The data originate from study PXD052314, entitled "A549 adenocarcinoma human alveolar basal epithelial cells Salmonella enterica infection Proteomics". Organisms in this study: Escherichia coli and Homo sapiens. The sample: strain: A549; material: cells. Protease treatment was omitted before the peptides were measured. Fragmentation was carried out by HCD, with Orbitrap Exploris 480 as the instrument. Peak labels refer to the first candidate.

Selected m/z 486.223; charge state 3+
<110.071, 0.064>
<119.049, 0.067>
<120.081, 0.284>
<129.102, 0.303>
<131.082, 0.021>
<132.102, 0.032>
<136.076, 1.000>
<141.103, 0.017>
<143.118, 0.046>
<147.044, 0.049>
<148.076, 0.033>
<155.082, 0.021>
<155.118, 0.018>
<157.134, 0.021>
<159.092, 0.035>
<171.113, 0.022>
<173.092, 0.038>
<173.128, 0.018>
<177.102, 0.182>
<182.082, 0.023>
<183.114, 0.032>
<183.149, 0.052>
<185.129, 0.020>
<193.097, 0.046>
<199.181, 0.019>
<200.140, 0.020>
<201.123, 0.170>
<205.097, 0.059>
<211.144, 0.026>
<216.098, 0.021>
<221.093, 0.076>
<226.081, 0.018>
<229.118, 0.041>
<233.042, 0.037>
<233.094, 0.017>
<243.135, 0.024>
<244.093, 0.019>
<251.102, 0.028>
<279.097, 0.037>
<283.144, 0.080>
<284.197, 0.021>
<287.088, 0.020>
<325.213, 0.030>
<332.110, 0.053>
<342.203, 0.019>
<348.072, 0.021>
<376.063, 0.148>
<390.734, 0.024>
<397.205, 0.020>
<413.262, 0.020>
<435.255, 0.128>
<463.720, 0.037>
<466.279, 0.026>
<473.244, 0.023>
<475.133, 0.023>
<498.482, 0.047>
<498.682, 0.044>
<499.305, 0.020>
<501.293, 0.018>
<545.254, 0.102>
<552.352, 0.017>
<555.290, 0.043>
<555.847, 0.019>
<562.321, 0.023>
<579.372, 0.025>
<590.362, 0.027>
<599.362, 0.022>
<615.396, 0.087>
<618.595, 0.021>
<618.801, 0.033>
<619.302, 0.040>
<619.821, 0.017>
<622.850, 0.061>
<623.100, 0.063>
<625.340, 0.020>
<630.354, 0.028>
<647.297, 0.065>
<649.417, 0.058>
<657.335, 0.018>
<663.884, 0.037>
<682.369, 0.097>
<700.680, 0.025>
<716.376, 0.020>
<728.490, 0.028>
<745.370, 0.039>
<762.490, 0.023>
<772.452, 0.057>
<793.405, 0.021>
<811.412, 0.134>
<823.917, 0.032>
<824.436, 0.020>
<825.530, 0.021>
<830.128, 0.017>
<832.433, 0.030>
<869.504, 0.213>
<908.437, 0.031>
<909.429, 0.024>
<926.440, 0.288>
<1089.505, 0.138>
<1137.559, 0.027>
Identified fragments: 136.076 -> immonium Y, 926.440 -> y7+, 120.081 -> immonium F, 177.102 -> int. GF-CO, 1089.505 -> y8+, 811.412 -> y6+, 545.254 -> y8++, 682.369 -> y5+, 221.093 -> b2+, 647.297 -> y10++, 205.097 -> int. GF, 193.097 -> a2+, 619.302 -> y9++ isotope, 463.720 -> y7++, 279.097 -> int. YD, 618.801 -> y9++, 908.437 -> y7-H2O+, 251.102 -> int. YD-CO, 466.279 -> y3+, 579.372 -> y4+, 909.429 -> y7-NH3+, 182.082 -> y1+, 793.405 -> y6-H2O+, 397.205 -> y6-H2O++
Interpretation: YGFYDECLRKY (prob. 99%)
Calculated mass: 1455.6493 Da | Explained intensity: 47% | Measured neutral mass: 1455.647 Da | Stretches of unproven order: R9-K10